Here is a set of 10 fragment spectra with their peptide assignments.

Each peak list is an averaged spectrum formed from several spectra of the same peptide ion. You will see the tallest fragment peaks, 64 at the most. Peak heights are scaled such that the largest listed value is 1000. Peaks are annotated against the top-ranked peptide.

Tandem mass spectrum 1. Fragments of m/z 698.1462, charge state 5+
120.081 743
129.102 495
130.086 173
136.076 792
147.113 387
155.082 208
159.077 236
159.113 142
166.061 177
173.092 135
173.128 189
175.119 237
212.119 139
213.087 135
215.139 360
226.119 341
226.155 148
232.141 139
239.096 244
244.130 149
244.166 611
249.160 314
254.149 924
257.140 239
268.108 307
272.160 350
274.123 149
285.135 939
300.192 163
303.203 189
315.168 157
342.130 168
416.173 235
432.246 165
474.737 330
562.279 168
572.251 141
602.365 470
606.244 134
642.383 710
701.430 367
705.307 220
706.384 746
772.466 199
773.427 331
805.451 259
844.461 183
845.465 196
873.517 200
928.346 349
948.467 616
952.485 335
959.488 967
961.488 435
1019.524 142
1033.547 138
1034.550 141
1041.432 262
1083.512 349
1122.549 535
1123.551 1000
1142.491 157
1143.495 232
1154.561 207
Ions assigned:
m/z 175.119: y_1 +R
m/z 602.365: y_5
m/z 701.430: y_6 +V
m/z 772.466: y_7 +A
m/z 873.517: y_8 +T
m/z 1033.547: y_9 +C[+57.0215]
m/z 285.135: b_2 +FH
m/z 416.173: b_3 +M
m/z 257.140: a_2
m/z 254.149: internal TAV-H2O
m/z 272.160: internal TAV
m/z 274.123: internal MAA
m/z 300.192: internal VSI
m/z 120.081: Imm-F
m/z 136.076: Imm-Y
m/z 1034.550: y_9 isotope
Assignment: FHMAAYQSRPDANAVVHNHAVHC[+57.0215]TAVSILNR [fairly confident]
Mods: carbamidomethylation on C23

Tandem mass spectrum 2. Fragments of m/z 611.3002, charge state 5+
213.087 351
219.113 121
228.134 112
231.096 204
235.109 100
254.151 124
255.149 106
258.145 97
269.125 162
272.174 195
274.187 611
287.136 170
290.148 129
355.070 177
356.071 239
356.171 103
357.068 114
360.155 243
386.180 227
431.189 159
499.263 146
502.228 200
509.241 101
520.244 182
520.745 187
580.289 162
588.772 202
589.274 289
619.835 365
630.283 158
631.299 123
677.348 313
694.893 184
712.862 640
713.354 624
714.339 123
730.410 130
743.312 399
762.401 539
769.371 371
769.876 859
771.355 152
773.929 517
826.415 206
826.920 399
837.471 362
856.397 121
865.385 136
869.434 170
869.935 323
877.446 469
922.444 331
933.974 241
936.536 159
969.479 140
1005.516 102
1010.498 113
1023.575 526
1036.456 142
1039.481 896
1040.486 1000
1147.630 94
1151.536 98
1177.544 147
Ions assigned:
m/z 274.187: y_2 +VR
m/z 619.835: y_11++
m/z 677.348: y_12++ +D
m/z 712.862: y_13++ +A
m/z 762.401: y_14++ +V
m/z 826.920: y_15++ +E
m/z 877.446: y_16++ +T
m/z 219.113: b_2 +FA
m/z 356.171: b_3 +H
m/z 743.312: b_7
m/z 856.397: b_8 +L
m/z 713.354: y_13++ isotope
Assignment: FAHSN[+0.9840]GQLNDTLTEVADGTLRDLGHDVR [fairly confident]
Mods: deamidation on N5

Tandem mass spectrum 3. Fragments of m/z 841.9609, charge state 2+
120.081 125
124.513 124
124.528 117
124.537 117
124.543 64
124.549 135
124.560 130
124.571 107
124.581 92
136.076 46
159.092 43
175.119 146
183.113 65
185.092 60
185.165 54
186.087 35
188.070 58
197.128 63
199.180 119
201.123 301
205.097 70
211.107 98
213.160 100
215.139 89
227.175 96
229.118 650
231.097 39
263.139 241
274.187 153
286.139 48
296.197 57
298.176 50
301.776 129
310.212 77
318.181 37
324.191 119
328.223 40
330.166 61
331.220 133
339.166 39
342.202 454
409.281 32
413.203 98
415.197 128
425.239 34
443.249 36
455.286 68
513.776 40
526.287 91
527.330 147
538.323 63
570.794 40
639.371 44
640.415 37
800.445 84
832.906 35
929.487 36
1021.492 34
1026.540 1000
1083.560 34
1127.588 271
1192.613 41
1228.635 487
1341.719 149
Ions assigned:
m/z 175.119: y_1 +R
m/z 527.330: y_5
m/z 640.415: y_6 +L
m/z 800.445: y_7 +C[+57.0215]
m/z 929.487: y_8 +E
m/z 1026.540: y_9 +P
m/z 513.776: y_9++
m/z 1127.588: y_10 +T
m/z 1228.635: y_11 +T
m/z 1341.719: y_12 +I
m/z 229.118: b_2 +EV
m/z 342.202: b_3 +I
m/z 455.286: b_4 +I
m/z 211.107: b_2-H2O
m/z 324.191: b_3-H2O
m/z 538.323: b_5-H2O
m/z 639.371: b_6-H2O
m/z 201.123: a_2
m/z 185.165: internal VI-CO
m/z 197.128: internal IT-H2O
m/z 199.180: internal II-CO
m/z 213.160: internal VI
m/z 215.139: internal IT
m/z 227.175: internal II
m/z 310.212: internal IIT-H2O
m/z 328.223: internal IIT
Assignment: EVIITTPEC[+57.0215]LPAALR [confident]
Mods: carbamidomethylation on C9

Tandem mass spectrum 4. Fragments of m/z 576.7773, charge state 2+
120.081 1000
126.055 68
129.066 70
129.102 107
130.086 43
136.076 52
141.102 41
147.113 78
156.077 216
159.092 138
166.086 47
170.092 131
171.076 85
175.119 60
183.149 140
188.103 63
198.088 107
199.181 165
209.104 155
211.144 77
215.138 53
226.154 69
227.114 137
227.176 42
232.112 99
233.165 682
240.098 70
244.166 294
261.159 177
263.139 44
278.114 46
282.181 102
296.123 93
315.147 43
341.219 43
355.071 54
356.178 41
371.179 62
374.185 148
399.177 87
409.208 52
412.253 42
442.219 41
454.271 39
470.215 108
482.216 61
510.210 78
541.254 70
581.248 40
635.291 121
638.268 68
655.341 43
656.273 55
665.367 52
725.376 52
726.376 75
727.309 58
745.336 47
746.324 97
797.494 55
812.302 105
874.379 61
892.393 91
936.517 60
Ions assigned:
m/z 166.086: y_1 +F
m/z 374.185: y_3 +HA
m/z 635.291: y_6 +GGF
m/z 892.393: y_8 +EQ
m/z 261.159: b_2 +FL
m/z 746.324: y_7-NH3
m/z 874.379: y_8-H2O
m/z 233.165: a_2
m/z 399.177: internal GGFH
m/z 120.081: Imm-F
Assignment: FLEQGGFHAF [fairly confident]
Mods: none

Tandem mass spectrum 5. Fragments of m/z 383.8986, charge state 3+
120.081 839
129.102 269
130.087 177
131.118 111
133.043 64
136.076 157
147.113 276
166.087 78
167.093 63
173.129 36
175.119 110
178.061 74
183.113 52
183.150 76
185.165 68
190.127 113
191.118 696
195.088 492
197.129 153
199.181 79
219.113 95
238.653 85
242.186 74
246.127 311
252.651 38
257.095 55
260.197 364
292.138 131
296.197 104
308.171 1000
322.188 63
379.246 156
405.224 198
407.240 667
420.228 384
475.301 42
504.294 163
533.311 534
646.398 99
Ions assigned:
m/z 147.113: y_1 +K
m/z 260.197: y_2 +L
m/z 420.228: y_3 +C[+57.0215]
m/z 533.311: y_4 +L
m/z 646.398: y_5 +L
m/z 195.088: b_2 +GH
m/z 308.171: b_3 +L
m/z 407.240: b_4 +V
m/z 504.294: b_5 +P
m/z 252.651: b_5++
m/z 129.102: y_1-H2O
m/z 130.087: y_1-NH3
m/z 242.186: y_2-H2O
m/z 167.093: a_2
m/z 379.246: a_4
m/z 197.129: internal VP
m/z 133.043: Imm-C(cam)
Assignment: GHLVPLLC[+57.0215]LK [confident]
Mods: carbamidomethylation on C8

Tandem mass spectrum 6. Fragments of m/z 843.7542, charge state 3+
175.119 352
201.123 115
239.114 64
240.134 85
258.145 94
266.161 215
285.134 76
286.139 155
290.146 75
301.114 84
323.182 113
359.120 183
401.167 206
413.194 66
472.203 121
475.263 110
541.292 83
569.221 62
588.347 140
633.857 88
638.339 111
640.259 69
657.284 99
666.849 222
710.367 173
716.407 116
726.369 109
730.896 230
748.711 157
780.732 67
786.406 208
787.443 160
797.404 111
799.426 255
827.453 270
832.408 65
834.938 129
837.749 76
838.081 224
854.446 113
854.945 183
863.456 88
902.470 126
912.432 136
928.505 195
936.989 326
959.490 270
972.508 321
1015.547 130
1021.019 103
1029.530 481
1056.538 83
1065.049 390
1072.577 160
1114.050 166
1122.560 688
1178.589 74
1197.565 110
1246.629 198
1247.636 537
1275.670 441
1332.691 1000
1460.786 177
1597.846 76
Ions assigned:
m/z 475.263: y_4
m/z 588.347: y_5 +L
m/z 716.407: y_6 +Q
m/z 959.490: y_8 +DQ
m/z 1072.577: y_9 +L
m/z 1332.691: y_11 +PY
m/z 666.849: y_11++
m/z 1460.786: y_12 +K
m/z 730.896: y_12++
m/z 1597.846: y_13 +H
m/z 799.426: y_13++
m/z 863.456: y_14++ +Q
m/z 936.989: y_15++ +F
m/z 972.508: y_16++ +A
m/z 1029.530: y_17++ +N
m/z 1065.049: y_18++ +A
m/z 1122.560: y_19++ +D
m/z 748.711: y_19+++
m/z 786.406: y_20+++ +I
m/z 286.139: b_3 +GDI
m/z 401.167: b_4 +D
m/z 472.203: b_5 +A
m/z 657.284: b_7 +NA
m/z 1197.565: b_11
m/z 854.446: y_14-H2O++
m/z 854.945: y_14-NH3++
m/z 1021.019: y_17-NH3++
m/z 1056.538: y_18-NH3++
m/z 1114.050: y_19-NH3++
m/z 569.221: b_6-NH3
m/z 640.259: b_7-NH3
m/z 258.145: a_3
m/z 837.749: parent-H2O+++
m/z 838.081: parent-NH3+++
m/z 266.161: internal HK
m/z 301.114: internal DAN
m/z 413.194: internal FQH
m/z 541.292: internal FQHK
Assignment: GDIDANAFQHKPYLDQQLKDRG [confident]
Mods: none

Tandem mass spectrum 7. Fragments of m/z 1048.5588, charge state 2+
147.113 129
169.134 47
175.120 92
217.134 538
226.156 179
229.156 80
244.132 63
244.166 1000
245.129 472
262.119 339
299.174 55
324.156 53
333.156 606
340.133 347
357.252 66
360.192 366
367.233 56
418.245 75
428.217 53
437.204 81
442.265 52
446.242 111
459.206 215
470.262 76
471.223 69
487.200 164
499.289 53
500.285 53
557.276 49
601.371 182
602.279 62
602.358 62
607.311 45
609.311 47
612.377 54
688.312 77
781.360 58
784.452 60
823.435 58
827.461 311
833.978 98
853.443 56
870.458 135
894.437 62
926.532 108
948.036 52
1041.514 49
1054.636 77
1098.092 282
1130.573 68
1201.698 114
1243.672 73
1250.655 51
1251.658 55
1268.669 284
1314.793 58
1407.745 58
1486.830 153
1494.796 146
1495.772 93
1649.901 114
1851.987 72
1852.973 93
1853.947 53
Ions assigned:
m/z 147.113: y_1 +K
m/z 244.166: y_2 +P
m/z 357.252: y_3 +I
m/z 601.371: y_5 +PF
m/z 827.461: y_7 +PE
m/z 926.532: y_8 +V
m/z 1054.636: y_9 +K
m/z 1201.698: y_10 +F
m/z 1314.793: y_11 +I
m/z 1486.830: y_13 +GD
m/z 1649.901: y_14 +Y
m/z 1495.772: b_13
m/z 870.458: b_15++ +PF
m/z 1852.973: b_16 +I
m/z 226.156: y_2-H2O
m/z 1251.658: b_11-H2O
m/z 324.156: internal PEP
m/z 471.223: internal PEPF
m/z 1853.947: b_16 isotope
Assignment: FN[+0.9840]ALYGDIFKVPEPFIPK [confident]
Mods: deamidation on N2

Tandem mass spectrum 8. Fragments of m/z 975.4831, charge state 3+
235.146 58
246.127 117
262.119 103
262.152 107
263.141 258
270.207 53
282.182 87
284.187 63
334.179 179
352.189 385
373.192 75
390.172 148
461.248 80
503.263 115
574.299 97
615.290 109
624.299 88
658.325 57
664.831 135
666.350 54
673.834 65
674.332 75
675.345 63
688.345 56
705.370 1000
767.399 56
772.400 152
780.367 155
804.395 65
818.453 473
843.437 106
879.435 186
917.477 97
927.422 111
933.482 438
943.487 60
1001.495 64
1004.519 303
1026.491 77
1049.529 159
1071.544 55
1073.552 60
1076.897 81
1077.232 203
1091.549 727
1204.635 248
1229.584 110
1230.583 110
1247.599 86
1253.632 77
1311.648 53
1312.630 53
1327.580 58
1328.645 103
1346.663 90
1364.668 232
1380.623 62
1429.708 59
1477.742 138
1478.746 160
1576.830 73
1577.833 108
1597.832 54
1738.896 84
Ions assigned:
m/z 262.152: y_2 +SR
m/z 461.248: y_4 +AQ
m/z 705.370: y_6 +PF
m/z 818.453: y_7 +L
m/z 933.482: y_8 +D
m/z 1004.519: y_9 +A
m/z 1091.549: y_10 +S
m/z 1204.635: y_11 +I
m/z 1364.668: y_12 +C[+57.0215]
m/z 1477.742: y_13 +L
m/z 1576.830: y_14 +V
m/z 688.345: y_6-NH3
m/z 1346.663: y_12-H2O
m/z 673.834: y_12-H2O++
m/z 658.325: b_6-H2O
m/z 373.192: internal VLC[+57.0215]
m/z 674.332: y_12-H2O++ isotope
m/z 1478.746: y_13 isotope
m/z 1577.833: y_14 isotope
Assignment: FN[+0.9840]QLATEIDN[+0.9840]TVVLC[+57.0215]ISADLPFAQSR [fairly confident]
Mods: deamidation on N2, deamidation on N10 and carbamidomethylation on C15

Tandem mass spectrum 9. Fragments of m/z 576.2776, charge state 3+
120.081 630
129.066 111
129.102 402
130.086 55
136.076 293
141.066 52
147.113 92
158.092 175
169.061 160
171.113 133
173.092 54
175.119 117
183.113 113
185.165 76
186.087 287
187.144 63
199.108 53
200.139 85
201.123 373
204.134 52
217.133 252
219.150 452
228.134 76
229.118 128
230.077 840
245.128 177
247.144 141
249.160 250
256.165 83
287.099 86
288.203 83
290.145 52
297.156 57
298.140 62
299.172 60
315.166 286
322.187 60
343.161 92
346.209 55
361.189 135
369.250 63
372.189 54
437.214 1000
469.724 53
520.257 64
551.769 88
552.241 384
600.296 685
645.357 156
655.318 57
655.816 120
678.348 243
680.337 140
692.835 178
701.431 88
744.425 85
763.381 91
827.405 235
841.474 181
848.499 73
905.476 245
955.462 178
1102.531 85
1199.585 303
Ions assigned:
m/z 290.145: y_2 +RD
m/z 437.214: y_3 +F
m/z 552.241: y_4 +N[+0.9840]
m/z 680.337: y_5 +K
m/z 827.405: y_6 +F
m/z 955.462: y_7 +Q
m/z 1102.531: y_8 +F
m/z 551.769: y_8++
m/z 1199.585: y_9 +P
m/z 600.296: y_9++
m/z 692.835: y_11++ +GQ
m/z 230.077: b_3 +GGD
m/z 343.161: b_4 +L
m/z 469.724: y_7-NH3++
m/z 655.318: y_10-H2O++
m/z 655.816: y_10-NH3++
m/z 315.166: a_4
m/z 158.092: internal GQ-CO
m/z 171.113: internal LG
m/z 186.087: internal GQ
m/z 201.123: internal DL-CO
m/z 217.133: internal PF-CO
m/z 229.118: internal DL
m/z 245.128: internal PF
m/z 299.172: internal LGQ
m/z 520.257: internal PFQF
m/z 763.381: internal PFQFKN[+0.9840]
m/z 120.081: Imm-F
Assignment: GGDLGQPFQFKN[+0.9840]FRD [confident]
Mods: deamidation on N12

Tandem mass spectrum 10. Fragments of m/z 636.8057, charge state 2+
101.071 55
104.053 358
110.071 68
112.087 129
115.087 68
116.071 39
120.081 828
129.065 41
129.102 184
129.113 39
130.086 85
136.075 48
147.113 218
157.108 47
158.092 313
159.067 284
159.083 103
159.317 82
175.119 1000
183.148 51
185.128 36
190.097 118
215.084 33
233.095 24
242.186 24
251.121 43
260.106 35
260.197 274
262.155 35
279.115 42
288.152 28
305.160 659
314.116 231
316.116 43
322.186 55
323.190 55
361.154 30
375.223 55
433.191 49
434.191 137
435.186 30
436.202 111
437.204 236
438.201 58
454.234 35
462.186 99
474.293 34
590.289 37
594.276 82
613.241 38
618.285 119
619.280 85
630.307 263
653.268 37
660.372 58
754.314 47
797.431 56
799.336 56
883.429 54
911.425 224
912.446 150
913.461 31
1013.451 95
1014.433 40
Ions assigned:
m/z 147.113: y_1 +K
m/z 260.197: y_2 +I
m/z 375.223: y_3 +D
m/z 474.293: y_4 +V
m/z 660.372: y_5 +W
m/z 797.431: y_6 +H
m/z 129.065: b_2 +GA
m/z 260.106: b_3 +M
m/z 361.154: b_4 +T
m/z 613.241: b_6 +N[+0.9840]H
m/z 129.102: y_1-H2O
m/z 130.086: y_1-NH3
m/z 242.186: y_2-H2O
m/z 101.071: a_2
m/z 104.053: Imm-M
m/z 110.071: Imm-H
Assignment: GAMTN[+0.9840]HWVDIK [confident]
Mods: deamidation on N5

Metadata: Species sampled: Escherichia coli. These are HCD spectra.